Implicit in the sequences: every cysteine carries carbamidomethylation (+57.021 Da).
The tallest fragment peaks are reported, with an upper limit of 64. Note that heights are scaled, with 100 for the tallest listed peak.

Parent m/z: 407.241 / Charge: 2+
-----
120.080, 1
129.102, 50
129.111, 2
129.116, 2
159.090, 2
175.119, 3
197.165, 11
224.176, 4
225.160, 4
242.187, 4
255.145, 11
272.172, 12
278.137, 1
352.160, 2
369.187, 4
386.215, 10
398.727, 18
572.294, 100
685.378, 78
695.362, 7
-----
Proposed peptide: KLWNPR
ID confidence: very strong, 99%
Modified residues: none; Formula: C38H60N12O8; Calculated monoisotopic mass: 812.4657 Da; Explained intensity: 77%; Cleavages seen: 5 of 5; Organism: Homo sapiens; Neutral mass: 812.467 Da; Order taken from the database: none
Explained peaks:
* 175.119 = y1
* 272.172 = y2
* 386.215 = y3
* 572.294 = y4
* 685.378 = y5
* 242.187 = b2
* 255.145 = y2-17
* 369.187 = y3-17
* 278.137 = y4-17(2+)
* 224.176 = b2-18
* 225.160 = b2-17
* 398.727 = p-17(2+)
* 159.090 = Imm-W

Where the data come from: organism=Homo sapiens. Proteins were cut into peptides with trypsin. Ions fragmented via HCD.